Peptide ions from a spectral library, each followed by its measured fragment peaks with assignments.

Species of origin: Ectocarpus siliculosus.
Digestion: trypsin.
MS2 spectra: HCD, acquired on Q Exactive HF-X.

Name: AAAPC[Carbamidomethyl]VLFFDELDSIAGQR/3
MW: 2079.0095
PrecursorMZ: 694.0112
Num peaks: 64
143.081 194 b2
147.113 130
152.056 325
157.134 128
169.097 113 internal AP
171.113 93
173.128 214 internal SI-CO
175.119 416 y1
183.112 97 internal SI-H2O
183.149 137
185.165 221 internal VL-CO
187.144 108
201.123 147 internal SI
202.108 142
211.144 93
213.160 141 internal VL
214.118 114 b3
215.102 99
215.140 149
240.136 125 internal AAP
242.150 97 internal IAG
245.076 211 internal DE
258.089 150 internal PC[Carbamidomethyl]
263.103 157 internal FD
267.149 106
302.255 151
302.295 124
312.050 92
312.133 151
357.159 335 internal PC[Carbamidomethyl]V
360.198 550 y3
428.196 115 internal APC[Carbamidomethyl]V
431.235 910 y4
460.217 404
470.242 214 internal PC[Carbamidomethyl]VL
544.317 260 y5
570.271 239 b6
587.313 113
608.774 91
617.310 168 internal PC[Carbamidomethyl]VLF
631.352 624 y6
635.331 118
683.357 342 b7
701.380 132
734.395 158
746.378 999 y7
750.403 119
789.393 105
817.418 195
822.372 191
830.414 220 b8
831.434 150
859.462 365 y8
875.464 100
879.403 121
919.424 198
944.453 100
949.451 92
962.470 107
988.486 156
1103.526 258 y10
1159.616 125
1250.579 186
1251.629 101
Reliability: confident, 99%

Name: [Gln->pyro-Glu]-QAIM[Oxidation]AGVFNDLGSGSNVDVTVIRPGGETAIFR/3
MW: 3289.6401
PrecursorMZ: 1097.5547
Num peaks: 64
268.165 59 a3
276.101 87 internal M[Oxidation]AG
296.159 227 b3
297.159 52
302.251 64
302.291 58
347.175 88
351.203 124
443.196 788 b4
507.252 98 b6-CH4SO
514.232 379 b5
552.305 62 y10²⁺
571.253 972 b6
608.840 65 y11²⁺
642.326 220 a7
658.869 59
670.323 311 b7
708.899 114 y13²⁺
758.440 282 y14²⁺
759.427 85
815.945 93 y15²⁺
817.395 64 b8
922.997 103
947.480 118 y9
966.015 57 y18²⁺
966.504 72
994.531 250 y19²⁺
1021.477 53
1038.048 201 y20²⁺
1046.471 69 b10
1066.558 785 y21²⁺
1070.558 55
1070.854 61
1076.562 70
1076.868 55
1080.512 53
1086.538 71
1089.514 85
1115.563 59
1123.110 358 y22²⁺
1124.581 93
1180.620 288 y23²⁺
1182.099 105
1186.588 56
1229.108 120 y24-NH3²⁺
1237.637 555 y24²⁺
1239.611 81
1294.633 60
1302.158 53 y25-H2O²⁺
1302.651 203 y25-NH3²⁺
1311.156 999 y25²⁺
1313.643 59
1317.627 85
1360.696 129 y26²⁺
1361.693 163
1380.681 109 y27-NH3²⁺
1389.229 337 y27²⁺
1390.670 203
1391.193 76
1410.719 138
1411.151 66
1415.679 63
1424.762 186
1425.717 242
Reliability: confident, 99%

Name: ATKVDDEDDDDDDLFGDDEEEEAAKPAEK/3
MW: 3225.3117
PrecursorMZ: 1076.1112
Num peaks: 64
230.149 66 internal TK
258.144 55 b5²⁺
276.155 68 y2
298.139 70 internal PAE
301.187 97 b3
347.191 47 y3
382.244 95 b4-H2O
400.255 232 b4
426.233 63 y4-H2O
435.150 56 internal FGDD
444.244 999 y4
515.281 135 b5
572.339 231 y5
615.795 56 y11²⁺
630.308 115 b6
643.376 188 y6
673.308 57 y12²⁺
673.812 67 y12²⁺ 13C
714.413 230 y7
725.260 147 b13²⁺
730.822 48 y13²⁺
759.337 241
767.803 47
804.254 58
832.866 190 y15²⁺
843.456 175 y8
874.378 98 b8
889.422 66
889.913 75
946.324 61
972.500 188 y9
989.406 83 b9
1018.745 60 y27³⁺
1019.077 133 y27³⁺ 13C
1062.453 48
1070.106 51 prec-H2O³⁺
1070.435 135 prec-NH3³⁺
1071.424 51
1101.543 159 y10
1104.423 72 b10
1119.960 55
1219.462 71 b11
1230.584 105 y11
1234.498 51 y22²⁺
1277.428 44
1299.015 55 y23²⁺
1334.481 74 b12
1345.613 128 y12
1356.519 63 y24²⁺
1357.517 64
1390.517 52
1405.521 51 y25-NH3²⁺
1414.031 137 y25²⁺
1431.505 46 b13-H2O
1449.510 326 b13
1460.633 94 y13
1463.564 124 y26²⁺
1499.649 55 y14-H2O
1517.660 467 y14
1544.592 57 b14-H2O
1562.598 252 b14
1664.726 211 y15
1709.671 133 b15
1882.705 49
Reliability: confident, 99%

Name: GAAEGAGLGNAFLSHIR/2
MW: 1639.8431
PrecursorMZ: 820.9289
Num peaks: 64
120.081 89 immonium F
129.066 202 b2
129.102 112
136.076 107
147.113 68
155.082 202
175.119 328 y1
186.087 84 internal NA
200.103 360 b3
201.087 278 internal AE
202.108 57
226.119 68
257.124 91
258.108 200 internal AEG
271.176 65 y2-NH3
276.166 60
288.203 163 y2
297.120 134
301.150 95 a4
328.161 63
329.145 135 b4
341.145 98
355.161 76
358.174 55 a5
368.156 196 b5-H2O
386.167 113 b5
412.181 95
425.177 69
425.262 170 y3
429.212 102 a6
439.190 97 b6-H2O
454.229 67
457.204 91 b6
467.229 60
496.213 97 b7-H2O
512.295 404 y4
514.225 116 b7
525.267 67
592.830 91 y11²⁺
599.316 77 a8
609.299 109 b8-H2O
612.254 65
625.379 244 y5
627.306 64 b8
628.344 69 y12²⁺
656.859 141 y13²⁺
712.376 56 y14-H2O²⁺
721.387 72 y14²⁺
721.879 62
756.901 69 y15²⁺
757.405 93 y15²⁺ 13C
772.447 268 y6
803.415 78
811.927 109 prec-H2O²⁺
812.425 153 prec-H2O²⁺ 13C
843.485 225 y7
957.528 206 y8
990.495 71
997.524 61 y9-NH3
1014.548 999 y9
1127.634 205 y10
1184.653 673 y11
1255.691 154 y12
1312.715 355 y13
Reliability: confident, 99%